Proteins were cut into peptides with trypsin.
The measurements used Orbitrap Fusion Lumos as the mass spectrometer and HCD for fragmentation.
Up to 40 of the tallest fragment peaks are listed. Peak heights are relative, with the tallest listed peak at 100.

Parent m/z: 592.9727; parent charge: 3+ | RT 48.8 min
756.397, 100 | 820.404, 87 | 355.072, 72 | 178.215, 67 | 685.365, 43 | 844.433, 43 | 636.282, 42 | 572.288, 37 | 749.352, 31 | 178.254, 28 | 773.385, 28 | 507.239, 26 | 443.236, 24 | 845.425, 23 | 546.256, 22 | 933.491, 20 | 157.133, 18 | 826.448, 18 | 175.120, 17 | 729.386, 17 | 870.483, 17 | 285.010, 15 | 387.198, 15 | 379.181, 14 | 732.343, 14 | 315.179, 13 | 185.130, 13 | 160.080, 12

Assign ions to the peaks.
y1	175.120
y3-CH4SO	315.179
y3	379.181
y4-CH4SO	443.236
y4	507.239
b5	546.256
y5	636.282
y6-CH4SO	685.365
y6-NH3	732.343
y6	749.352
b7	773.385
y7	820.404
b8	844.433
y8	933.491

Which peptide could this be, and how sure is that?
  MTAELINAIAIEQGM[Oxidation]R (99%)

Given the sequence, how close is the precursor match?
Referenced to the computed m/z of 592.9709, the error is +3.0 ppm.